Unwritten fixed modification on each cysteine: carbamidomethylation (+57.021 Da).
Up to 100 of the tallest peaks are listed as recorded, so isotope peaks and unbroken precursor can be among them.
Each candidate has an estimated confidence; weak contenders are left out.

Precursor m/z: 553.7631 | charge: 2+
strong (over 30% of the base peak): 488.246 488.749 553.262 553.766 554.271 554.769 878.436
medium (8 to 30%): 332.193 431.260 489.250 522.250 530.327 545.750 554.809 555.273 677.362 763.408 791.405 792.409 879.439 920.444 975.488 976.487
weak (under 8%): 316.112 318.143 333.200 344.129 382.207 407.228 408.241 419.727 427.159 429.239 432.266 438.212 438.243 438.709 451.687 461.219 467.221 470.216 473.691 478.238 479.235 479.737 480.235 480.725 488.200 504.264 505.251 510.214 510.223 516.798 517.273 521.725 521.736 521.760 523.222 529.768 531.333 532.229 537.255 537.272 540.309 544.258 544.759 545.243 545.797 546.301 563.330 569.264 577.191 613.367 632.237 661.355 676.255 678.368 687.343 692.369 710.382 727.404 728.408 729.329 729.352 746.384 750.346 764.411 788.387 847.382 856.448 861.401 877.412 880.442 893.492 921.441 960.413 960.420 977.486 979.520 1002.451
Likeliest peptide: MPDAERPYK (probable)
PTMs: none
Chemical formula: C48H75N13O15S
Precursor error: -9.9 ppm
Matched intensity: 55%
Bond coverage: 7 of 8
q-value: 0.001
Order not fixed by the main ion series: P7-Y8
Peak identities:
y3: 407.228
y4: 563.330
y5: 692.369
y6: 763.408
y6^2: 382.207
y7: 878.436
y8: 975.488
y8^2: 488.246
b3: 344.129
b8: 960.420
y6-NH3: 746.384
y7-NH3: 861.401
y8-H2O^2: 479.235
y8-NH3^2: 479.737
precursor-H2O^2: 544.759
precursor^2: 553.766
DAE internal: 316.112
PDAER internal: 569.264
y8-NH3^2 13C: 480.235
y8^2 13C: 488.749
y8^2 13C2: 489.250
precursor^2 13C: 554.271
precursor^2 13C2: 554.769
precursor^2 13C3: 555.273
y6 13C: 764.411
y7 13C: 879.439
y7 13C2: 880.442
y8 13C: 976.487
y8 13C2: 977.486

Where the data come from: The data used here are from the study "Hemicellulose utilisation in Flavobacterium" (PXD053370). This sample is of Flavobacterium sp. F52 origin. Sample details: material: whole cells; medium: minimal A medium with glucose. The enzyme used for digestion was trypsin. Tandem mass spectra were obtained on Orbitrap Fusion.